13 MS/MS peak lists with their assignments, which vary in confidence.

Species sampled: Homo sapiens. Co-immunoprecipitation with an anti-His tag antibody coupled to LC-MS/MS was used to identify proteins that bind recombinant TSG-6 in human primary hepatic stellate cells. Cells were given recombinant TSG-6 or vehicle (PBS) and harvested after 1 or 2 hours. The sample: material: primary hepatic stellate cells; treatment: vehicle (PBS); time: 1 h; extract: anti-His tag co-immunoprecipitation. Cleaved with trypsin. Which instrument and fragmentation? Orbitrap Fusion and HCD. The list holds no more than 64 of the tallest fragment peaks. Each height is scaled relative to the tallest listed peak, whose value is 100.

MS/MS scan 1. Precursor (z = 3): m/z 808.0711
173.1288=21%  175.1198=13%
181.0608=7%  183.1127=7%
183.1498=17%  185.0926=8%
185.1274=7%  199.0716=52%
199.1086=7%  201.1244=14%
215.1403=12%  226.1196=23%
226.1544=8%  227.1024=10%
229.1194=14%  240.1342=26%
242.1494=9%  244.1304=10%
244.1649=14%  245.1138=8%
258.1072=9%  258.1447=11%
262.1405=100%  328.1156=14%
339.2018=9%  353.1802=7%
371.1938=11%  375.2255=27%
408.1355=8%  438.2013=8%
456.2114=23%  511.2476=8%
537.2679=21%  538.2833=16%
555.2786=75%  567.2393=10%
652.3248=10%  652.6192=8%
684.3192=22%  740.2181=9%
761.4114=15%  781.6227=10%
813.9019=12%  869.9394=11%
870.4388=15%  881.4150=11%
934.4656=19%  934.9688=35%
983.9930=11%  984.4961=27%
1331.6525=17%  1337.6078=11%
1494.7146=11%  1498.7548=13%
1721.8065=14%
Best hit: TN[Ammonia-loss]EKVELQELNDRFANYIDK (favoured, 75%)
Observed mass: 2421.191 Da
Annotated peaks: 181.0608 is b2-H2O; 199.0716 is b2; 201.1244 is int. VE-CO; 229.1194 is int. VE; 240.1342 is int. EK-H2O; 242.1494 is int. LQ; 244.1304 is y2-H2O; 245.1138 is y2-NH3; 258.1072 is int. QE; 258.1447 is int. EK; 262.1405 is y2; 328.1156 is b3; 353.1802 is y6-H2O++; 371.1938 is int. ELQ; 375.2255 is y3; 438.2013 is b4-H2O; 456.2114 is b4; 537.2679 is b5-H2O; 538.2833 is y4; 555.2786 is b5; 652.3248 is y5; 684.3192 is b6; 869.9394 is y14++; 870.4388 is y7; 934.4656 is y15++; 934.9688 is y15++ isotope; 983.9930 is y16++

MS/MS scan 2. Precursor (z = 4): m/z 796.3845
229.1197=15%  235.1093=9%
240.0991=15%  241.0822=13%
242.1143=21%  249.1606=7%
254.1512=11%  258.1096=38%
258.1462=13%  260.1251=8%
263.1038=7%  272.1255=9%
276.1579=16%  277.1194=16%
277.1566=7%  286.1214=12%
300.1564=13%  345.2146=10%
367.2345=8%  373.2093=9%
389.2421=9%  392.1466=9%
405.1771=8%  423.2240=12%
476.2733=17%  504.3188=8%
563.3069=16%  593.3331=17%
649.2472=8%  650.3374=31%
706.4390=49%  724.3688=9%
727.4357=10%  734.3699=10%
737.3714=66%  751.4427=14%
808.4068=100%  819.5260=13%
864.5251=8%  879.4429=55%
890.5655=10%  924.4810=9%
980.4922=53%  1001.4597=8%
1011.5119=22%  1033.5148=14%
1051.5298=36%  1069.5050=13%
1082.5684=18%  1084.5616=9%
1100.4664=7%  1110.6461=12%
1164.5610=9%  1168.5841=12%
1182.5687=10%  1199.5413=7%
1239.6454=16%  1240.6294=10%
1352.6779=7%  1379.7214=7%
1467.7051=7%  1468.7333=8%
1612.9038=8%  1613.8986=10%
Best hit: DIKEKLC[Propionamide]YVALDFEN[Deamidated]EM[Oxidation]ATAASSSSLEK as its M+2 isotope (favoured, 80%) / DIKEKLC[Propionamide]YVALDFENEM[Oxidation]ATAASSSSLEK as its M+3 isotope (outside chance, 10%)
Observed mass: 3181.509 Da (M+2 peak)
Annotated peaks, taking the likeliest candidate: 229.1197 is b2; 235.1093 is int. DF-CO; 258.1462 is y2-H2O; 263.1038 is int. DF; 276.1579 is y2; 277.1194 is int. FE; 300.1564 is int. ALD; 389.2421 is y3; 392.1466 is int. DFE; 476.2733 is y4; 563.3069 is y5; 650.3374 is y6; 727.4357 is b6; 737.3714 is y7; 808.4068 is y8; 879.4429 is y9; 980.4922 is y10; 1033.5148 is y11-H2O; 1051.5298 is y11; 1467.7051 is y26-H2O++

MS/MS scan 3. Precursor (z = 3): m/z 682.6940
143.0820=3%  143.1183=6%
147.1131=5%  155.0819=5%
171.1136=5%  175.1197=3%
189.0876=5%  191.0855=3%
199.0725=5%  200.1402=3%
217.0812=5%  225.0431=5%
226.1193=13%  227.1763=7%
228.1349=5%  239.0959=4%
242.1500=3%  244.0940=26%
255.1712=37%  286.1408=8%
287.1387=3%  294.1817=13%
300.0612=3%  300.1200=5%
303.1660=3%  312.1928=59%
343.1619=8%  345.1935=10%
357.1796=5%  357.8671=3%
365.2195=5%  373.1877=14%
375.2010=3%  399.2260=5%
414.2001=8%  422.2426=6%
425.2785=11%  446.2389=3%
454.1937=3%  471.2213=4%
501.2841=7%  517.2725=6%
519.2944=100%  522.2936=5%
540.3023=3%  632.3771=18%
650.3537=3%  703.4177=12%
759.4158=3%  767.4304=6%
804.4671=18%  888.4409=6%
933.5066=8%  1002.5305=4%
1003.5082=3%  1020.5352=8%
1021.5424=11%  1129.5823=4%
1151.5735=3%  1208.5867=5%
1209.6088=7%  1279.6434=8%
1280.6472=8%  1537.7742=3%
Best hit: [Formyl]-IIGLDQVAGMSETALPGAFK (probable, 85%)
Chemical formula: C91H148N22O29S
Intensity explained: 84%
From protein: Myosin-9 (MYH9, P35579)
Location: 618-637
Taxon: Homo sapiens
Observed mass: 2045.060 Da
Annotated peaks: 143.1183 is int. IG-CO; 147.1131 is y1; 155.0819 is int. PG; 171.1136 is int. IG; 189.0876 is int. SE-CO; 199.0725 is int. SE-H2O; 200.1402 is int. QV-CO; 217.0812 is int. SE; 226.1193 is int. PGA; 227.1763 is a2; 228.1349 is int. QV; 244.0940 is int. DQ; 255.1712 is b2; 286.1408 is int. GLD; 294.1817 is y2; 312.1928 is b3; 343.1619 is int. DQV; 357.1796 is int. LDQ; 365.2195 is y3; 373.1877 is int. PGAF; 399.2260 is int. IGLD; 414.2001 is int. GLDQ; 422.2426 is y4; 425.2785 is b4; 519.2944 is y5; 522.2936 is b5-H2O; 540.3023 is b5; 632.3771 is y6; 650.3537 is b6-H2O; 703.4177 is y7; 767.4304 is b7; 804.4671 is y8; 933.5066 is y9; 1002.5305 is y10-H2O; 1003.5082 is y10-NH3; 1020.5352 is y10; 1021.5424 is y10 isotope; 1151.5735 is y11; 1208.5867 is y12; 1279.6434 is y13; 1280.6472 is y13 isotope

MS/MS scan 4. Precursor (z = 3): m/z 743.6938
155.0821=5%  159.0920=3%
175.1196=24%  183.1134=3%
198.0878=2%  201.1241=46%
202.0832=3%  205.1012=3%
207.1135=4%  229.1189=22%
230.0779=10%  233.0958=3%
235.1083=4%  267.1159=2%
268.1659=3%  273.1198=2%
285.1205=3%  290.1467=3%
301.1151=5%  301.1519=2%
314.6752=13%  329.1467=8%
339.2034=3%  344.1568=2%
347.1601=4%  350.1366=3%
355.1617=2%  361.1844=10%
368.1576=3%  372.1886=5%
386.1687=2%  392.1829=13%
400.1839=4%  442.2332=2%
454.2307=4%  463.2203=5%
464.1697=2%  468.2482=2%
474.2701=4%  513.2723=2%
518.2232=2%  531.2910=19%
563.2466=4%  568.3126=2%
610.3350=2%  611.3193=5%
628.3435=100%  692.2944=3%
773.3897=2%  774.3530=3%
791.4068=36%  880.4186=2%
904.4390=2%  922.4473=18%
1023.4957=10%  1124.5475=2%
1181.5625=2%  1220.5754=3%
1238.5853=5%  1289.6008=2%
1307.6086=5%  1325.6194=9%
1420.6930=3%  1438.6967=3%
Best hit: DLYANN[Deamidated]VLSGGTTMYPGIADR (uncertain, 55%) / DLYAN[Deamidated]NVLSGGTTMYPGIADR (uncertain, 45%)
Observed mass: 2228.060 Da
Annotated peaks, taking the likeliest candidate: 155.0821 is int. PG; 175.1196 is y1; 201.1241 is a2; 202.0832 is int. SGG; 205.1012 is int. TM-CO; 207.1135 is int. YA-CO; 229.1189 is b2; 230.0779 is int. NN[Deamidated]; 233.0958 is int. TM; 235.1083 is int. YA; 268.1659 is int. PGI; 273.1198 is y2-NH3; 290.1467 is y2; 301.1151 is int. ANN[Deamidated]; 314.6752 is y6++; 329.1467 is int. NN[Deamidated]V; 339.2034 is int. PGIA; 344.1568 is y3-NH3; 361.1844 is y3; 392.1829 is b3; 400.1839 is int. ANN[Deamidated]V; 442.2332 is int. NN[Deamidated]VL; 454.2307 is int. PGIAD; 463.2203 is b4; 474.2701 is y4; 531.2910 is y5; 610.3350 is y6-H2O; 611.3193 is y6-NH3; 628.3435 is y6; 692.2944 is b6; 773.3897 is y7-H2O; 791.4068 is y7; 904.4390 is b8; 922.4473 is y8; 1023.4957 is y9; 1124.5475 is y10; 1181.5625 is y11; 1220.5754 is y12-H2O; 1238.5853 is y12; 1289.6008 is b13-H2O; 1307.6086 is b13; 1325.6194 is y13; 1420.6930 is y14-H2O; 1438.6967 is y14

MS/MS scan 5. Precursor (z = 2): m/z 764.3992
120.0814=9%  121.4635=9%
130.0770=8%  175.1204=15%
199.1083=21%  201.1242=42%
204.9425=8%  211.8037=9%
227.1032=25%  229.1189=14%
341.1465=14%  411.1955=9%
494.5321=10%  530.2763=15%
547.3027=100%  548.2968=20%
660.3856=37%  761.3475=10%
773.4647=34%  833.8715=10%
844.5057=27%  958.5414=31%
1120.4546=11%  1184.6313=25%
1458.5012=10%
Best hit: DLDPENALLPAGFR (secure, 99%)
Chemical formula: C68H106N18O22
Intensity explained: 78%
From protein: Tropomodulin-3 (TMOD3, Q9NYL9)
Location: 38-51
Taxon: Homo sapiens
Observed mass: 1526.784 Da
Peptide ends: one end was not made by the enzyme
Annotated peaks: 120.0814 is immonium F; 175.1204 is y1; 199.1083 is int. PE-CO; 201.1242 is a2; 227.1032 is int. PE; 229.1189 is b2; 341.1465 is int. PEN; 530.2763 is y5-NH3; 547.3027 is y5; 660.3856 is y6; 773.4647 is y7; 844.5057 is y8; 958.5414 is y9; 1184.6313 is y11

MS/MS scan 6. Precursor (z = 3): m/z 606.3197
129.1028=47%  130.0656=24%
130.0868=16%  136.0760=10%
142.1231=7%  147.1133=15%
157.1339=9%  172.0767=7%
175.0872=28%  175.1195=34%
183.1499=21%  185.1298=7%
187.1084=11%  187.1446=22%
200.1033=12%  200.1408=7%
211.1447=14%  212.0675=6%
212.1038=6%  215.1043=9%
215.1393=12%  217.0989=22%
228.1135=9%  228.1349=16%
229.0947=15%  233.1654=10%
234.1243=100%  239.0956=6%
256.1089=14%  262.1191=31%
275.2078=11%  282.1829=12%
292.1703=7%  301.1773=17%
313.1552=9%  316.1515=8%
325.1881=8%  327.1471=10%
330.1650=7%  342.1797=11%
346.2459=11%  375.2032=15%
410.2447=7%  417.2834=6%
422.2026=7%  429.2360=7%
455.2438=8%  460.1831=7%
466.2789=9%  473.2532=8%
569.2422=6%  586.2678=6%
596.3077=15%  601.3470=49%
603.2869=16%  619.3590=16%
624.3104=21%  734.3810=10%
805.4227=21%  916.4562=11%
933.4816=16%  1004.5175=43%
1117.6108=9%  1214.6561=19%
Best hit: NFINNPLAQADW[Oxidation]AAKK (probable, 90%)
Chemical formula: C82H125N23O24
Intensity explained: 48%
From protein: Myosin-9 (MYH9, P35579)
Location: 15-30
Taxon: Homo sapiens
Observed mass: 1815.937 Da
Annotated peaks: 129.1028 is y1-H2O; 130.0868 is y1-NH3; 147.1133 is y1; 234.1243 is a2; 262.1191 is b2; 275.2078 is y2; 282.1829 is int. PLA; 325.1881 is int. NPL; 342.1797 is int. INN; 346.2459 is y3; 375.2032 is b3; 417.2834 is y4; 460.1831 is int. ADW[Oxidation]A; 473.2532 is int. W[Oxidation]AAK; 586.2678 is b5-NH3; 596.3077 is int. PLAQAD; 603.2869 is b5; 619.3590 is y5; 734.3810 is y6; 805.4227 is y7; 916.4562 is y8-NH3; 933.4816 is y8; 1004.5175 is y9; 1117.6108 is y10; 1214.6561 is y11

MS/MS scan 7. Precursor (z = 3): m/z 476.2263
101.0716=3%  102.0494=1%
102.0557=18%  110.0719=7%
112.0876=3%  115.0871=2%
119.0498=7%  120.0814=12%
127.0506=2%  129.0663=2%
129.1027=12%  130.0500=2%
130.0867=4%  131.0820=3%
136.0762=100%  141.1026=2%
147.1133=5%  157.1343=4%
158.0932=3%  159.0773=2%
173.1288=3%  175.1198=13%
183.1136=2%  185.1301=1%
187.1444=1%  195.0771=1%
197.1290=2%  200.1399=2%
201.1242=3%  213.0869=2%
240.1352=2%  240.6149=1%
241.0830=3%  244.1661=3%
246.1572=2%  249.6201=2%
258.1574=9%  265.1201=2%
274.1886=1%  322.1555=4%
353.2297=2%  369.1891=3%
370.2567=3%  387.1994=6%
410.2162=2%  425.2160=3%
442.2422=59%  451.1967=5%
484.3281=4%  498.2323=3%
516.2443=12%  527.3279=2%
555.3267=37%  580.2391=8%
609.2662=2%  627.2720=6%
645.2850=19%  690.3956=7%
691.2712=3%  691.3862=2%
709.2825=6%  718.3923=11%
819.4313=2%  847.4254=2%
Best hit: RLGDLYEEEM[Oxidation]R (secure, 99%)
Chemical formula: C59H95N17O22S
Intensity explained: 72%
From protein: Vimentin (VIM, P08670)
Location: 145-155
Taxon: Homo sapiens
Observed mass: 1425.657 Da
Peptide ends: one end was not made by the enzyme
Annotated peaks: 102.0557 is immonium E; 112.0876 is immonium R-NH3; 136.0762 is immonium Y; 158.0932 is y1-NH3; 175.1198 is y1; 258.1574 is y2-CH4SO; 322.1555 is y2; 387.1994 is y3-CH4SO; 425.2160 is b4-NH3; 442.2422 is b4; 451.1967 is y3; 516.2443 is y4-CH4SO; 527.3279 is a5; 555.3267 is b5; 580.2391 is y4; 627.2720 is y10-NH3++; 645.2850 is y5-CH4SO; 690.3956 is a6; 691.2712 is y5-H2O; 709.2825 is y5; 718.3923 is b6; 847.4254 is b7

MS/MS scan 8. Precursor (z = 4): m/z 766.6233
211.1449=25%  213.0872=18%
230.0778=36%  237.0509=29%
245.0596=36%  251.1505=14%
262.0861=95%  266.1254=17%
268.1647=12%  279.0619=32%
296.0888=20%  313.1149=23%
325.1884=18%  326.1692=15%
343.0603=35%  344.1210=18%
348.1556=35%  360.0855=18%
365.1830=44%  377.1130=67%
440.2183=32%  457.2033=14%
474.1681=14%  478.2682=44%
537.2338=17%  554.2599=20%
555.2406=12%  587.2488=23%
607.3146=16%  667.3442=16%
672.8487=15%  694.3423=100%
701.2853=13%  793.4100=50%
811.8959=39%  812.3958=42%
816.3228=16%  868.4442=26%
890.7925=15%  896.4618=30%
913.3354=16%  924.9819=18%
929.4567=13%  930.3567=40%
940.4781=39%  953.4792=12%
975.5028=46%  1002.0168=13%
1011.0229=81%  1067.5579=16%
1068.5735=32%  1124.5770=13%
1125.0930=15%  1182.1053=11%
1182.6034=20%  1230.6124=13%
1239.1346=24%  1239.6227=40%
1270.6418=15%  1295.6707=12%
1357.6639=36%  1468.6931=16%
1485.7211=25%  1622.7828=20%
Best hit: NM[Oxidation]DPLNDNIATLLHQSSDKFVSELW[Dioxidation]K (probable, 90%)
Chemical formula: C133H207N35O46S
Intensity explained: 85%
From protein: Myosin-9 (MYH9, P35579)
Location: 588-613
Taxon: Homo sapiens
Observed mass: 3062.464 Da
Annotated peaks: 211.1449 is int. PL; 213.0872 is int. DP; 230.0778 is int. ND; 245.0596 is b2-NH3; 251.1505 is int. LH; 262.0861 is b2; 266.1254 is int. HQ; 313.1149 is b3-CH4SO; 325.1884 is int. PLN; 326.1692 is int. DPL; 344.1210 is int. NDN; 348.1556 is y2-NH3; 360.0855 is b3-NH3; 365.1830 is y2; 377.1130 is b3; 440.2183 is int. DPLN; 457.2033 is int. LNDN; 474.1681 is b4; 478.2682 is y3; 554.2599 is int. PLNDN; 587.2488 is b5; 607.3146 is y4; 667.3442 is int. PLNDNI; 694.3423 is y5; 701.2853 is b6; 793.4100 is y6; 811.8959 is y13++; 812.3958 is y13++ isotope; 816.3228 is b7; 868.4442 is y14++; 896.4618 is y23+++; 913.3354 is b8-NH3; 924.9819 is y15++; 930.3567 is b8; 940.4781 is y7; 975.5028 is y16++; 1002.0168 is y17-H2O++; 1011.0229 is y17++; 1067.5579 is y18++; 1068.5735 is y8; 1124.5770 is y19++; 1182.1053 is y20++; 1182.6034 is y20++ isotope; 1230.6124 is y21-NH3++; 1239.1346 is y21++; 1270.6418 is y10; 1295.6707 is y22++; 1357.6639 is y11; 1468.6931 is y12-NH3; 1485.7211 is y12; 1622.7828 is y13

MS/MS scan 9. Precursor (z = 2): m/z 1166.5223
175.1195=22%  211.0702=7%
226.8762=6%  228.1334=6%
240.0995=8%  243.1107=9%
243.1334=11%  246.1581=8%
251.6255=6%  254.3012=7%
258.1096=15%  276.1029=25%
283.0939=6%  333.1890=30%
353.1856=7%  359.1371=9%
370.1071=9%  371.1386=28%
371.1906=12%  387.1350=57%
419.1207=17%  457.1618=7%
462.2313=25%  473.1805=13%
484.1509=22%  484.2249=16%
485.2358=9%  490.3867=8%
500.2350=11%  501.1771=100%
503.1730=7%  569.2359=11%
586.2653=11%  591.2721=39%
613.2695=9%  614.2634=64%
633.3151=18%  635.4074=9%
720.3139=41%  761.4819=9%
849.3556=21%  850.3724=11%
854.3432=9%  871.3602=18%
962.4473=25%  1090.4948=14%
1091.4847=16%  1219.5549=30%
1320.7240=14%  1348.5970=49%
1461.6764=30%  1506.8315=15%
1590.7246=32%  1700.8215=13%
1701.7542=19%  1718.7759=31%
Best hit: M[Oxidation]QQ[Ammonia-loss]NIQELEEQLEEEESAR (favoured, 65%) / M[Oxidation]QQN[Ammonia-loss]IQELEEQLEEEESAR (outside chance, 5%)
Observed mass: 2331.030 Da
Annotated peaks, taking the likeliest candidate: 175.1195 is y1; 228.1334 is int. NI; 240.0995 is int. QQ[Ammonia-loss]; 243.1334 is int. EL; 246.1581 is y2; 258.1096 is int. QE; 276.1029 is b2; 333.1890 is y3; 353.1856 is int. IQE-H2O; 359.1371 is a3; 370.1071 is b3-NH3; 371.1906 is int. IQE; 387.1350 is b3; 462.2313 is y4; 473.1805 is a4; 484.1509 is b4-NH3; 485.2358 is int. NIQE; 500.2350 is int. QELE; 501.1771 is b4; 586.2653 is a5; 591.2721 is y5; 614.2634 is b5; 720.3139 is y6; 849.3556 is y7; 854.3432 is b7-NH3; 871.3602 is b7; 962.4473 is y8; 1090.4948 is y9; 1219.5549 is y10; 1348.5970 is y11; 1461.6764 is y12; 1590.7246 is y13; 1701.7542 is y14-NH3; 1718.7759 is y14

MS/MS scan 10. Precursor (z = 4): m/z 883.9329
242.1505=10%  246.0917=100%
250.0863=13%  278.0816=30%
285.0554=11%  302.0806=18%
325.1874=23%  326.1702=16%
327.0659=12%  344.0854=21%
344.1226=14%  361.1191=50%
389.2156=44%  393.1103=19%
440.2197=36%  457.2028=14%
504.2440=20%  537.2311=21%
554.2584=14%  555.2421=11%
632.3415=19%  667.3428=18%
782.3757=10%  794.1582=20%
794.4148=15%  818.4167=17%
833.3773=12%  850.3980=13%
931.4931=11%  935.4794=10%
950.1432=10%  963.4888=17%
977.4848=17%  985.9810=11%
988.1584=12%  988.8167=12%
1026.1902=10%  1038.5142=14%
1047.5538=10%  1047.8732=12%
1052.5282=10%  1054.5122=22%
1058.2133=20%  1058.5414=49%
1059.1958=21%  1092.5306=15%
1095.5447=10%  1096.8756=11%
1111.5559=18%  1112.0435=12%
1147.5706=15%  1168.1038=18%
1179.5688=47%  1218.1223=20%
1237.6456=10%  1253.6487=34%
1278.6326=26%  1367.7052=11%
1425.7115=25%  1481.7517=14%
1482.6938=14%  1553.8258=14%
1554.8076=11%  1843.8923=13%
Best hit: NMDPLNDNIATLLHQSSDKFVSELW[Dioxidation]KDVDR (probable, 85%)
Chemical formula: C152H238N42O53S
Intensity explained: 58%
From protein: Myosin-9 (MYH9, P35579)
Location: 588-617
Taxon: Homo sapiens
Observed mass: 3531.702 Da
Annotated peaks: 246.0917 is b2; 325.1874 is int. PLN; 326.1702 is int. DPL; 344.0854 is b3-NH3; 344.1226 is int. NDN; 361.1191 is b3; 389.2156 is y3; 457.2028 is int. LNDN; 504.2440 is y4; 554.2584 is int. PLNDN; 632.3415 is y5; 667.3428 is int. PLNDNI; 833.3773 is y6-NH3; 850.3980 is y6; 950.1432 is y24+++; 963.4888 is y7; 985.9810 is y16++; 988.1584 is y25+++; 1054.5122 is b19++; 1058.2133 is y27+++; 1058.5414 is y27+++ isotope; 1092.5306 is y8; 1179.5688 is y9; 1218.1223 is y20++; 1253.6487 is y21++; 1278.6326 is y10; 1425.7115 is b13; 1481.7517 is y25++; 1553.8258 is y12

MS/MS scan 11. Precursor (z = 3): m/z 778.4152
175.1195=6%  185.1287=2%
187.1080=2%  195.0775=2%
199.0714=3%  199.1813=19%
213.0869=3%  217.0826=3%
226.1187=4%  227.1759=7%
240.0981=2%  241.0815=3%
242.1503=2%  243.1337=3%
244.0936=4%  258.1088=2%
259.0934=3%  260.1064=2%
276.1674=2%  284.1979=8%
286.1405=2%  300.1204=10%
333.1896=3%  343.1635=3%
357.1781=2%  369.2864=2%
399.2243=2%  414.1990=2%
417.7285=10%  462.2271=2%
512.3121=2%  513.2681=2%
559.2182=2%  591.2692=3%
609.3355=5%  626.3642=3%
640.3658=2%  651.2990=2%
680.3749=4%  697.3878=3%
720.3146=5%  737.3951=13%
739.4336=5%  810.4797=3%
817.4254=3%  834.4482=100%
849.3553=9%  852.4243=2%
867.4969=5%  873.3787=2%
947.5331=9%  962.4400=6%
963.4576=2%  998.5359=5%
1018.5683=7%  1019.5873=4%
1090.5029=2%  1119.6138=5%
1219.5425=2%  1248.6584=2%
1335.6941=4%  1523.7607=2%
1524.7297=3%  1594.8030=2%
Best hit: IIGLDQVAGMSETALPGAFK[Carboxymethyl]TR (favoured, 75%)
Observed mass: 2332.224 Da
Annotated peaks: 175.1195 is y1; 185.1287 is int. AL; 199.0714 is int. SE-H2O; 199.1813 is a2; 217.0826 is int. SE; 226.1187 is int. PGA; 227.1759 is b2; 244.0936 is int. DQ; 260.1064 is int. AGM; 276.1674 is y2; 284.1979 is b3; 286.1405 is int. GLD; 343.1635 is int. DQV; 357.1781 is int. LDQ; 399.2243 is int. IGLD; 414.1990 is int. GLDQ; 417.7285 is y7++; 512.3121 is b5; 609.3355 is y4; 640.3658 is b6; 680.3749 is y5; 737.3951 is y6; 739.4336 is b7; 810.4797 is b8; 817.4254 is y7-NH3; 834.4482 is y7; 867.4969 is b9; 947.5331 is y8; 998.5359 is b10; 1018.5683 is y9; 1119.6138 is y10; 1248.6584 is y11; 1335.6941 is y12; 1523.7607 is y14; 1594.8030 is y15

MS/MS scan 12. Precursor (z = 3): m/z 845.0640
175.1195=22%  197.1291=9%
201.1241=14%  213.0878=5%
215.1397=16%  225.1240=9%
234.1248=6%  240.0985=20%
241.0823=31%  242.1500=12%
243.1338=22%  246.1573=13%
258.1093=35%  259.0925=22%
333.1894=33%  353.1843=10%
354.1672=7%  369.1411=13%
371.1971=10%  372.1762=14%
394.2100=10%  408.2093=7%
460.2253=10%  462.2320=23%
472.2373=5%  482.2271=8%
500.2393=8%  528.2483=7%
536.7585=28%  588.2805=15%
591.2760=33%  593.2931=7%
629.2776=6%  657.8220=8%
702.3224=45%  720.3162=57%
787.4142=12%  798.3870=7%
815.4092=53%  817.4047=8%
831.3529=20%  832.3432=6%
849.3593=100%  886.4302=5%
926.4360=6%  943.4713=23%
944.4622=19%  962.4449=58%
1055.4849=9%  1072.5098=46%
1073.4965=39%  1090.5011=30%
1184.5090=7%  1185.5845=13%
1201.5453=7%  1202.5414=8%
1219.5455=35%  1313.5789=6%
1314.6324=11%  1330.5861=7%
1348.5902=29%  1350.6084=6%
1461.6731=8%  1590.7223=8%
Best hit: K[Lactyl]MQQNIQELEEQLEEEESAR (favoured, 65%)
Observed mass: 2532.170 Da
Annotated peaks: 175.1195 is y1; 215.1397 is int. EL-CO; 225.1240 is int. EL-H2O; 240.0985 is int. QE-H2O; 241.0823 is int. EE-H2O; 242.1500 is int. IQ; 243.1338 is int. EL; 246.1573 is y2; 258.1093 is int. QE; 259.0925 is int. EE; 333.1894 is y3; 354.1672 is int. ELE-H2O; 372.1762 is int. ELE; 408.2093 is b6++; 460.2253 is b3; 462.2320 is y4; 472.2373 is b7++; 500.2393 is int. QELE; 528.2483 is b8-NH3++; 536.7585 is b8++; 588.2805 is b4; 591.2760 is y5; 657.8220 is b10++; 702.3224 is b5; 720.3162 is y6; 787.4142 is a6; 798.3870 is b6-NH3; 815.4092 is b6; 831.3529 is y7-H2O; 849.3593 is y7; 926.4360 is b7-NH3; 943.4713 is b7; 962.4449 is y8; 1055.4849 is b8-NH3; 1072.5098 is b8; 1090.5011 is y9; 1185.5845 is b9; 1201.5453 is y10-H2O; 1202.5414 is y10-H2O isotope; 1219.5455 is y10; 1314.6324 is b10; 1330.5861 is y11-H2O; 1348.5902 is y11; 1461.6731 is y12; 1590.7223 is y13

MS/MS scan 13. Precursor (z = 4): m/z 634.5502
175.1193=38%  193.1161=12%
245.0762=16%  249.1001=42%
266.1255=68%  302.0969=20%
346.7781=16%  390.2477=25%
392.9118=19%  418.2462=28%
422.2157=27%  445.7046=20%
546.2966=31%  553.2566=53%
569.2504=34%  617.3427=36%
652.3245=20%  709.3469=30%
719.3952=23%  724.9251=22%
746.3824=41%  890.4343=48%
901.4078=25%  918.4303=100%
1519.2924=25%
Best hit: HQGVMVGMGQKDSYVGDEAQSK[Formyl]R (uncertain, 55%) / HQGVMVGMGQKDSYVGDEAQS[Formyl]KR (outside chance, 30%)
Observed mass: 2534.172 Da
Annotated peaks, taking the likeliest candidate: 175.1193 is y1; 245.0762 is int. DE; 249.1001 is b2-NH3; 266.1255 is b2; 302.0969 is int. GDE; 418.2462 is y3; 422.2157 is b4; 546.2966 is y4; 553.2566 is b5; 617.3427 is y5; 652.3245 is b6; 709.3469 is b7; 746.3824 is y6; 901.4078 is y8-NH3; 918.4303 is y8